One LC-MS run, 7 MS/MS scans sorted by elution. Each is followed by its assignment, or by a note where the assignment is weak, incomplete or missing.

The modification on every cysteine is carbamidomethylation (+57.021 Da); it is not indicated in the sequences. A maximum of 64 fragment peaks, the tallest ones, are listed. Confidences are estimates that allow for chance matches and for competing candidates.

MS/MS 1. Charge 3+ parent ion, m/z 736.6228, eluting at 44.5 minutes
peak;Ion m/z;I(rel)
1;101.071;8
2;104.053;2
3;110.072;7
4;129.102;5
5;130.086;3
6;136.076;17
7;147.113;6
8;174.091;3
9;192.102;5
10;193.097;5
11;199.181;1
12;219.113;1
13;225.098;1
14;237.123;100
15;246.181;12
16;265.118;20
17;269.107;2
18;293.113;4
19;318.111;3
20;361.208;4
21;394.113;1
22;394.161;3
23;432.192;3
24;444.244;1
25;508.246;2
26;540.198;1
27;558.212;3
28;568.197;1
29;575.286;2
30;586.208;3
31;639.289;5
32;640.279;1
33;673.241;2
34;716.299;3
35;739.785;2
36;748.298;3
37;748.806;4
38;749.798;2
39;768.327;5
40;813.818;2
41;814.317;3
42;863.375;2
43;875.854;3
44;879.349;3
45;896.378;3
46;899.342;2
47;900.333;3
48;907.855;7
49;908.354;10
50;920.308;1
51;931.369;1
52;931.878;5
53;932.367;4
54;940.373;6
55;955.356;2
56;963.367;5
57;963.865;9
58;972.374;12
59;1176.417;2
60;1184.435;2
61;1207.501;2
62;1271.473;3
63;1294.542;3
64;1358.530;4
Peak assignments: 147.11 is y1+, 246.18 is y2+, 361.21 is y3+, 508.25 is y4+, 639.29 is y5+, 768.33 is y6+, 896.38 is y7+, 1358.53 is y11+, 748.30 is y12++, 813.82 is y13++, 879.35 is y14++, 907.86 is y15++, 972.37 is y16++, 265.12 is b2+, 394.16 is b3+, 1184.44 is b10+, 129.10 is y1-H2O+, 130.09 is y1-NH3+, 444.24 is y4-CH4SO+, 575.29 is y5-CH4SO+, 1207.50 is y10-CH4SO+, 1294.54 is y11-CH4SO+, 716.30 is y12-CH4SO++, 739.79 is y12-NH3++, 875.85 is y15-CH4SO++, 899.34 is y15-NH3++, 940.37 is y16-CH4SO++, 963.37 is y16-H2O++, 963.87 is y16-NH3++, 237.12 is a2+, 225.10 is internal HS, 269.11 is internal MH, 293.11 is internal YE, 318.11 is internal EGM, 394.11 is internal MM(+15.99)D, 101.07 is imm(Q), 104.05 is imm(M), 110.07 is imm(H), 136.08 is imm(Y), 748.81 is y12++ isotope, 814.32 is y13++ isotope, 908.35 is y15++ isotope
Candidate: TYEGMMHSSCQQEMM(+15.99)DVK - 0.90; TYEGMMHSSCQQEM(+15.99)MDVK - 0.10
Too few site-determining ions to place the modification firmly.
Monoisotopic mass: 2206.8462 Da
Precursor error: +0.2 ppm
Explained intensity: 85%
Source protein: Acyl-protein thioesterase 1 (LYPLA1, O75608)
Taxon: Homo sapiens
Neutral mass: 2206.847 Da
Order taken from the database: T1-Y2, S8-C10

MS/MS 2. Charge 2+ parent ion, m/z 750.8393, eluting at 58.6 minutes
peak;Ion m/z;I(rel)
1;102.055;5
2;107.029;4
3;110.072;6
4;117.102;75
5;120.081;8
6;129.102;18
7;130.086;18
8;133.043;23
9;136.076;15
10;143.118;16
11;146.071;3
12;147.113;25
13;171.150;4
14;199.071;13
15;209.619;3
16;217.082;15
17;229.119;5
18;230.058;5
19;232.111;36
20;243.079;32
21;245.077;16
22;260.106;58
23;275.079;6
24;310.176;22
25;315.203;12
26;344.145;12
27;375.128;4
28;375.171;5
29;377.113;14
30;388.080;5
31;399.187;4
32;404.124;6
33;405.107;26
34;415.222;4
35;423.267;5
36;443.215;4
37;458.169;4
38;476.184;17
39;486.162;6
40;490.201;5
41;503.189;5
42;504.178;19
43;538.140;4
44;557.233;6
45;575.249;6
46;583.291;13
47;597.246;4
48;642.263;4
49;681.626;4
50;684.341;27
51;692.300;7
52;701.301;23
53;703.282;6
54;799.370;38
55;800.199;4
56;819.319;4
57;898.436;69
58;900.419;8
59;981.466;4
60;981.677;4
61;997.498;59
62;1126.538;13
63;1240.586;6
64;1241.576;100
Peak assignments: 147.11 is y1+, 310.18 is y2+, 423.27 is y3+, 583.29 is y4+, 684.34 is y5+, 799.37 is y6+, 898.44 is y7+, 997.50 is y8+, 1126.54 is y9+, 1241.58 is y10+, 701.30 is y11++, 260.11 is b2+, 375.13 is b3+, 504.18 is b4+, 129.10 is y1-H2O+, 130.09 is y1-NH3+, 692.30 is y11-H2O++, 486.16 is b4-H2O+, 232.11 is a2+, 476.18 is a4+, 199.07 is internal DT-H2O, 217.08 is internal DT, 229.12 is internal EV, 245.08 is internal N(+0.98)E, 344.15 is internal N(+0.98)EV, 375.17 is internal TCL, 377.11 is internal DTC, 405.11 is internal CN(+0.98)E, 415.22 is internal VVDT, 443.22 is internal N(+0.98)EVV, 490.20 is internal DTCL, 102.06 is imm(E), 133.04 is imm(C(cam)), 136.08 is imm(Y)
Candidate: VCN(+0.98)EVVDTCLYK - 0.99
Monoisotopic mass: 1499.6636 Da
Precursor error: +0.3 ppm
Explained intensity: 74%
Source protein: Protein phosphatase 1A (PPM1A, P35813)
Taxon: Homo sapiens
Neutral mass: 1499.664 Da
Order taken from the database: none

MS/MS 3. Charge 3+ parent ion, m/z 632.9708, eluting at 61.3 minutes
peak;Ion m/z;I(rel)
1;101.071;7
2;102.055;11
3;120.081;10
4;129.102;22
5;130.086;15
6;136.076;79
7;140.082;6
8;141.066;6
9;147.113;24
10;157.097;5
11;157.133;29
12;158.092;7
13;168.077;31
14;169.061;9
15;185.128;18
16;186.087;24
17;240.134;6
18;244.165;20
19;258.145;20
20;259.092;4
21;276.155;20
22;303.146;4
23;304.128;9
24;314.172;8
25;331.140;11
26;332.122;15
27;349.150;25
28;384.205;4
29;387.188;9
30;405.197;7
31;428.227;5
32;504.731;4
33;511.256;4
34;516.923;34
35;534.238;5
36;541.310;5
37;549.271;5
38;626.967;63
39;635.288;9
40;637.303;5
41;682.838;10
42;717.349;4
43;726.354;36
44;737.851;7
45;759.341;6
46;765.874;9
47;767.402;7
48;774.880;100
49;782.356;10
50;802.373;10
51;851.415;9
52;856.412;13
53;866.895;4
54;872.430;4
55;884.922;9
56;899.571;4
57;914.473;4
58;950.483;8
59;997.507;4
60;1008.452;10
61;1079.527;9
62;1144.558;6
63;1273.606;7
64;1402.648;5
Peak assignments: 147.11 is y1+, 276.16 is y2+, 405.20 is y3+, 534.24 is y4+, 635.29 is y5+, 782.36 is y6+, 1008.45 is y8+, 504.73 is y8++, 682.84 is y11++, 726.35 is y12++, 774.88 is y13++, 516.92 is y13+++, 856.41 is y14++, 884.92 is y15++, 186.09 is b2+, 349.15 is b3+, 129.10 is y1-H2O+, 130.09 is y1-NH3+, 258.15 is y2-H2O+, 387.19 is y3-H2O+, 717.35 is y12-H2O++, 765.87 is y13-H2O++, 168.08 is b2-H2O+, 169.06 is b2-NH3+, 331.14 is b3-H2O+, 332.12 is b3-NH3+, 759.34 is b7-NH3+, 872.43 is b8-NH3+, 549.27 is b10-H2O++, 737.85 is b13-H2O++, 802.37 is b14-H2O++, 866.90 is b15-H2O++, 101.07 is a1+, 158.09 is a2+, 626.97 is precursor-H2O+++, 259.09 is internal EE, 428.23 is internal PSSR, 541.31 is internal PSSRL, 102.06 is imm(E), 120.08 is imm(F), 136.08 is imm(Y)
Candidate: QGYPSSRLPEFTEEEK - 0.99
Monoisotopic mass: 1895.8901 Da
Precursor error: +0.2 ppm
Explained intensity: 79%
Source protein: Cytosolic beta-glucosidase (GBA3, Q9H227)
Taxon: Homo sapiens
Neutral mass: 1895.891 Da
Order taken from the database: S6-L8, P9-E10

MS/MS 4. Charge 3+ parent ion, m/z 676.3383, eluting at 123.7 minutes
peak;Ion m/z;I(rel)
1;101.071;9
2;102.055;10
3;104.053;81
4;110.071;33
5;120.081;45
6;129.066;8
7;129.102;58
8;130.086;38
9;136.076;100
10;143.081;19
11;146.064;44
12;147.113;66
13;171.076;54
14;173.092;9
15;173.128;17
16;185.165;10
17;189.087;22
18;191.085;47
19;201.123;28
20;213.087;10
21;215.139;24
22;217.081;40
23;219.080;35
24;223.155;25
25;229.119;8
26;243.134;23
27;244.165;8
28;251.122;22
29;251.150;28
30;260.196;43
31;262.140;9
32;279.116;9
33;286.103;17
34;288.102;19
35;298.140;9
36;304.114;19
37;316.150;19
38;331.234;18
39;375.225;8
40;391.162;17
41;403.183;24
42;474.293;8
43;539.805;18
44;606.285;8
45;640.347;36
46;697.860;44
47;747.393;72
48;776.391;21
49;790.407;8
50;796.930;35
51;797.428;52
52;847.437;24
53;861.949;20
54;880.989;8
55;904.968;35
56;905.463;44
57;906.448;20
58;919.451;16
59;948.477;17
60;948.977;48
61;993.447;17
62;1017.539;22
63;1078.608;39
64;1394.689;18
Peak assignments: 147.11 is y1+, 260.20 is y2+, 331.23 is y3+, 1078.61 is y9+, 539.81 is y9++, 640.35 is y11++, 697.86 is y12++, 747.39 is y13++, 796.93 is y14++, 904.97 is y16++, 948.48 is y17++, 219.08 is b2+, 129.10 is y1-H2O+, 130.09 is y1-NH3+, 288.10 is b3-H2O+, 191.09 is a2+, 189.09 is internal SE-CO, 201.12 is internal EV-CO, 217.08 is internal SE, 229.12 is internal EV, 286.10 is internal SSE-H2O, 298.14 is internal SEV-H2O, 304.11 is internal SSE, 316.15 is internal SEV, 403.18 is internal SSEV, 102.06 is imm(E), 104.05 is imm(M), 136.08 is imm(Y), 797.43 is y14++ isotope, 905.46 is y16++ isotope
Candidate: MSSEVVDSNPYSRLMALK - 0.99
Monoisotopic mass: 2025.9863 Da
Precursor error: +3.3 ppm
Explained intensity: 62%
Source protein: Ubiquitin-like modifier-activating enzyme 5 (UBA5, Q9GZZ9)
Taxon: Homo sapiens
Neutral mass: 2025.993 Da
Order taken from the database: S3-E4, S8-N9, P10-M15

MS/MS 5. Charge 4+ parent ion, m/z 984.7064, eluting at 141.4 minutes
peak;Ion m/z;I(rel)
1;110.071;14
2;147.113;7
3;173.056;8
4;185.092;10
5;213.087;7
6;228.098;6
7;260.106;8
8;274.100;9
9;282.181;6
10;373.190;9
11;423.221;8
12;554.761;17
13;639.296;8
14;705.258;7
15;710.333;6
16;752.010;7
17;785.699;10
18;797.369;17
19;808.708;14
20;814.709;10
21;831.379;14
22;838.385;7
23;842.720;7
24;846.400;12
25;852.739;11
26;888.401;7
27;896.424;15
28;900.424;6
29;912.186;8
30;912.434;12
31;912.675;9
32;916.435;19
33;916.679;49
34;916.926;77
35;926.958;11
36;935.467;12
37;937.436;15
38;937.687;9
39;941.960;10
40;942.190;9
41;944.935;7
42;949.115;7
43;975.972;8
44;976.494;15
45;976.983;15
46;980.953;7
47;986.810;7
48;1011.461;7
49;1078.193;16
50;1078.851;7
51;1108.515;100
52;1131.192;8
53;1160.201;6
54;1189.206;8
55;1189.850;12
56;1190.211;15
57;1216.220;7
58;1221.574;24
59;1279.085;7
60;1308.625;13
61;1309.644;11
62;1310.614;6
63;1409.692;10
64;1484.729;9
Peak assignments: 147.11 is y1+, 423.22 is y3+, 639.30 is y5+, 710.33 is y6+, 797.37 is y7+, 896.42 is y8+, 1011.46 is y9+, 1108.52 is y10+, 554.76 is y10++, 1308.63 is y12+, 1409.69 is y13+, 831.38 is y15++, 949.12 is y26+++, 986.81 is y27+++, 1131.19 is y30+++, 1160.20 is y31+++, 1189.21 is y32+++, 1221.57 is y33+++, 916.44 is y33++++, 173.06 is b2+, 274.10 is b3+, 705.26 is b7+, 110.07 is imm(H), 916.68 is y33++++ isotope, 916.93 is y33++++ 2nd isotope
Candidate: GDTPSSCCIINNSN(+0.98)GNRTIVLHDTSLPDVSATDFEK - 0.60; GDTPSSCCIIN(+0.98)NSNGNRTIVLHDTSLPDVSATDFEK - 0.15; GDTPSSCCIINN(+0.98)SNGNRTIVLHDTSLPDVSATDFEK - 0.15; GDTPSSCCIINNSNGN(+0.98)RTIVLHDTSLPDVSATDFEK - 0.10
Too few site-determining ions to place the modification firmly.
Source protein: Ketohexokinase (KHK, P50053)
Taxon: Homo sapiens
Neutral mass: 3934.796 Da

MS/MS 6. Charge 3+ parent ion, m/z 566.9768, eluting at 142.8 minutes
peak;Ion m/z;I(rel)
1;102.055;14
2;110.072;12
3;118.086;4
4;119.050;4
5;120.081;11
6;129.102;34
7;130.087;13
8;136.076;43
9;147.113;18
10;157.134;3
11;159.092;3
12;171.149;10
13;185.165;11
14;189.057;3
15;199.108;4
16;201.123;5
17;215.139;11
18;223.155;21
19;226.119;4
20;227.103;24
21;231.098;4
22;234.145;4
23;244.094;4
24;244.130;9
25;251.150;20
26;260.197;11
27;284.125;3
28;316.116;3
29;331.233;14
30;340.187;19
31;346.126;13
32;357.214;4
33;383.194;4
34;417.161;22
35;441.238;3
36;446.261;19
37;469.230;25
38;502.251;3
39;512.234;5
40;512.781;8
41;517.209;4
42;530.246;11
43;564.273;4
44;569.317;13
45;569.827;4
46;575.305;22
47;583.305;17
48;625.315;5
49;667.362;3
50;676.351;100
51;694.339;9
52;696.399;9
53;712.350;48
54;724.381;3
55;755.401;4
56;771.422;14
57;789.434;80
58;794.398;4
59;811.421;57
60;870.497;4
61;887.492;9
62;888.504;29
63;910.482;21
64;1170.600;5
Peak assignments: 147.11 is y1+, 260.20 is y2+, 331.23 is y3+, 446.26 is y4+, 575.31 is y5+, 676.35 is y6+, 789.43 is y7+, 888.50 is y8+, 244.13 is b2+, 583.31 is b5+, 712.35 is b6+, 811.42 is b7+, 910.48 is b8+, 129.10 is y1-H2O+, 130.09 is y1-NH3+, 771.42 is y7-H2O+, 870.50 is y8-H2O+, 226.12 is b2-H2O+, 227.10 is b2-NH3+, 694.34 is b6-H2O+, 794.40 is b7-NH3+, 215.14 is internal LT, 231.10 is internal TE, 316.12 is internal EDA, 340.19 is internal PEL, 346.13 is internal TED, 417.16 is internal TEDA, 469.23 is internal PELE, 667.36 is internal PELEVV, 102.06 is imm(E)
Candidate: DKPELEVVLTEDALK - 0.99
Monoisotopic mass: 1697.9087 Da
Precursor error: -0.1 ppm
Explained intensity: 72%
Source protein: A-kinase anchor protein 9 (AKAP9, Q99996)
Taxon: Homo sapiens
Neutral mass: 1697.909 Da
Order taken from the database: D1-K2, P3-L5

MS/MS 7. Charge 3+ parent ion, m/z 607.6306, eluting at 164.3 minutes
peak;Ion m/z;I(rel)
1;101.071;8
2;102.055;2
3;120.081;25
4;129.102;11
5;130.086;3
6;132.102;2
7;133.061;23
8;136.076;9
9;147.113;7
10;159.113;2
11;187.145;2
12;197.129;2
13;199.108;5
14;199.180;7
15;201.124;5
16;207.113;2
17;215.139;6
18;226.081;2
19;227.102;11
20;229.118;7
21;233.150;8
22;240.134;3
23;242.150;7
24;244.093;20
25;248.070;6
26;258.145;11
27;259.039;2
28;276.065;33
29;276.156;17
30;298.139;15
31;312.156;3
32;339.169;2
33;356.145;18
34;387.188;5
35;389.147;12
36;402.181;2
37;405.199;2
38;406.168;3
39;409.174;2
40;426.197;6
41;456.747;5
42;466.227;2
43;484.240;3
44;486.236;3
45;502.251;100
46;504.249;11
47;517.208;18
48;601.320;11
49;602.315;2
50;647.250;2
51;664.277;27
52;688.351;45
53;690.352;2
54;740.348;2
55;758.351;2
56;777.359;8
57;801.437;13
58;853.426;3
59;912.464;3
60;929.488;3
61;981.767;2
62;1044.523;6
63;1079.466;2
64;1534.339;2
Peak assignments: 147.11 is y1+, 276.16 is y2+, 405.20 is y3+, 502.25 is y4+, 601.32 is y5+, 688.35 is y6+, 801.44 is y7+, 929.49 is y8+, 1044.52 is y9+, 853.43 is y14++, 276.07 is b2+, 389.15 is b3+, 517.21 is b4+, 664.28 is b5+, 777.36 is b6+, 129.10 is y1-H2O+, 130.09 is y1-NH3+, 258.15 is y2-H2O+, 387.19 is y3-H2O+, 484.24 is y4-H2O+, 912.46 is y8-NH3+, 647.25 is b5-NH3+, 248.07 is a2+, 197.13 is internal VP, 199.11 is internal PE-CO, 201.12 is internal LS, 227.10 is internal PE, 229.12 is internal ID, 242.15 is internal LQ, 244.09 is internal DQ, 356.15 is internal PEE, 402.18 is internal CLQ, 504.25 is internal QFID, 101.07 is imm(Q), 102.06 is imm(E), 120.08 is imm(F)
Candidate: DCLQFIDQLSVPEEK - 0.99
Monoisotopic mass: 1819.8662 Da
Precursor error: +2.1 ppm
Explained intensity: 79%
Source protein: TBC1 domain family member 23 (TBC1D23, Q9NUY8)
Taxon: Homo sapiens
Neutral mass: 1819.870 Da
Order taken from the database: none

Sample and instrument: The origin of the sample is Homo sapiens. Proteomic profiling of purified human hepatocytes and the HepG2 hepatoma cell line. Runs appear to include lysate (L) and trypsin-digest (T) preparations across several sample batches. Conditions of this sample: method: Q Exactive, LC-MS/MS. The sample was digested using trypsin. Fragmented by HCD.